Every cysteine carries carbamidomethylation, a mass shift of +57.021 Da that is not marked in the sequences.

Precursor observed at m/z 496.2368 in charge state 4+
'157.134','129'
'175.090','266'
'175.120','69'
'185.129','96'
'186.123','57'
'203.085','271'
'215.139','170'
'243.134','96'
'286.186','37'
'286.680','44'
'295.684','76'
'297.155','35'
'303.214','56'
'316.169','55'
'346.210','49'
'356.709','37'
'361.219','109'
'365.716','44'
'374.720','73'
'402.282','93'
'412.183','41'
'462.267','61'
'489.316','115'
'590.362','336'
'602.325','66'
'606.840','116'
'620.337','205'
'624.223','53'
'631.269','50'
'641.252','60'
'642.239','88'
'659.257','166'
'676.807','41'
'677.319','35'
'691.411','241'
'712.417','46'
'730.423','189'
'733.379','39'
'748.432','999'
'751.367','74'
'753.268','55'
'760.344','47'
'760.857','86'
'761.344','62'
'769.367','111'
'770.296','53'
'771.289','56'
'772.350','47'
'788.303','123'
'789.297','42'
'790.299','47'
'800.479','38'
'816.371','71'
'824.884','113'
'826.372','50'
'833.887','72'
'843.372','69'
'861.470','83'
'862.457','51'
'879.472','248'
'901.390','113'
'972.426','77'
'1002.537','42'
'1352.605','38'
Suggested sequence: MALEGKDDNEMGTTSVRK
Posterior probability: 0.99
Runners-up: none
Mods: none
Mass error: -3.2 ppm
Explained intensity: 64%
Backbone bonds with an ion: 11 of 17
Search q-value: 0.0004
Order taken from the database: M1-A2, G5-K6, D7-E10, R17-K18
Peak assignments:
'157.134','129' int(AL-CO)
'175.090','266' a2+
'175.120','69' ?
'185.129','96' int(AL)
'186.123','57' int(GK)
'203.085','271' b2+
'215.139','170' int(LE-CO)
'243.134','96' int(LE)
'286.186','37' y2-NH3+
'286.680','44' y5-H2O++
'295.684','76' y5++
'297.155','35' ?
'303.214','56' y2+
'316.169','55' b3+
'346.210','49' y6++
'356.709','37' ?
'361.219','109' ?
'365.716','44' y7-H2O++
'374.720','73' y7++
'402.282','93' y3+
'412.183','41' ?
'462.267','61' ?
'489.316','115' y4+
'590.362','336' y5+
'602.325','66' ?
'606.840','116' ?
'620.337','205' ?
'624.223','53' ?
'631.269','50' ?
'641.252','60' ?
'642.239','88' ?
'659.257','166' ?
'676.807','41' y12++
'677.319','35' ?
'691.411','241' y6+
'712.417','46' ?
'730.423','189' y7-H2O+
'733.379','39' ?
'748.432','999' y7+
'751.367','74' ?
'753.268','55' ?
'760.344','47' ?
'760.857','86' y14-NH3++
'761.344','62' ?
'769.367','111' y14++
'770.296','53' ?
'771.289','56' ?
'772.350','47' ?
'788.303','123' ?
'789.297','42' ?
'790.299','47' ?
'800.479','38' ?
'816.371','71' ?
'824.884','113' y15-H2O++
'826.372','50' ?
'833.887','72' y15++
'843.372','69' ?
'861.470','83' y8-H2O+
'862.457','51' ?
'879.472','248' y8+
'901.390','113' ?
'972.426','77' ?
'1002.537','42' ?
'1352.605','38' y12+

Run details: The protein sample was treated with trypsin for digestion. The instrument was Q Exactive HF, and the fragmentation method was HCD.